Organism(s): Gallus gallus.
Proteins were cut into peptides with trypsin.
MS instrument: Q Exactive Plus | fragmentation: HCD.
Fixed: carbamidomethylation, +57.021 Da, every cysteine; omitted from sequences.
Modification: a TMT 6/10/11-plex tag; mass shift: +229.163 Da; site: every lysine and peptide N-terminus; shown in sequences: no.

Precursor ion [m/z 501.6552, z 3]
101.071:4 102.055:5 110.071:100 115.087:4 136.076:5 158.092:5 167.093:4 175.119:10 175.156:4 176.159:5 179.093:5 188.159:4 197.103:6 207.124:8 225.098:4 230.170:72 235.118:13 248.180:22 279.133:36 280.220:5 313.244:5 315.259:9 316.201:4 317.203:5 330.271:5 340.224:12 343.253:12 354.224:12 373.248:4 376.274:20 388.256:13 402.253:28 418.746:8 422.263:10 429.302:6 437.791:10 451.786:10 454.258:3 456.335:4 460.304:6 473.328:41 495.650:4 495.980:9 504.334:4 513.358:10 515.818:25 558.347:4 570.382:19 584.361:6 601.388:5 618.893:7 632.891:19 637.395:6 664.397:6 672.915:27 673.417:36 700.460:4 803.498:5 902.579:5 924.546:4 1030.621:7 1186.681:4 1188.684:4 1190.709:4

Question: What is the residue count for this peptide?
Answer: Its length is 7 residues.

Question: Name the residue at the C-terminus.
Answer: Lysine (K)

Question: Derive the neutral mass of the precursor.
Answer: Taking the proton mass 1.00728 off the m/z and then multiplying by 3 gives 1501.944 Da.

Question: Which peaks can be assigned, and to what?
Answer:
ion	m/z
Imm-Q	101.071
Imm-E	102.055
whole tag	230.170
y1	376.274
b3++	402.253
b4++	451.786
y2	473.328
parent-H2O+++	495.650
parent-NH3+++	495.980
b5++	515.818
y3-NH3	584.361
y3	601.388
y4	700.460
b3	803.498
b4	902.579
b5	1030.621

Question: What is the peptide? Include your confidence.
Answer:
1) KSEVQPK [probable, 90%]

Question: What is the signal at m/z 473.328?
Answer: The peak at m/z 473.328 belongs to y2, i.e. the last 2 residues (PK), charge 1+.

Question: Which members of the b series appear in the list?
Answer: b3, b4 and b5.

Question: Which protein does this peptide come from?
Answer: Serum response factor-binding protein 1 (SRFBP1, A0A8V0X7V0), residues 152 to 158.

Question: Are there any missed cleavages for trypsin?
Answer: n = 1; after K1.